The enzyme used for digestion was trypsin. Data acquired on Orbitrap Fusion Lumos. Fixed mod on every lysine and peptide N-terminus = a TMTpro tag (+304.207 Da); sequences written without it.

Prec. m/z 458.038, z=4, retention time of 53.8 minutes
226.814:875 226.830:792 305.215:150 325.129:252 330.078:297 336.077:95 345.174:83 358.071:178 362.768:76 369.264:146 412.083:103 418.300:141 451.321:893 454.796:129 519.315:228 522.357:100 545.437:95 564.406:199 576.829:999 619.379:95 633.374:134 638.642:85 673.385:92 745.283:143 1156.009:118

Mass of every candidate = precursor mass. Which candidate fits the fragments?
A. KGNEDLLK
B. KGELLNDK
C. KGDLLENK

Answer A: KGNEDLLK. b and y ions matched in the spectrum: 7 for A, 2 for B and 2 for C.

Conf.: firm, 99%
Fragment ions: 451.321 (y1 +K), 564.406 (y2 +L), 369.264 (b1^2 +K), 454.796 (b3^2 +GN), 519.315 (b4^2 +E), 576.829 (b5^2 +D), 633.374 (b6^2 +L), 305.215 (whole tag)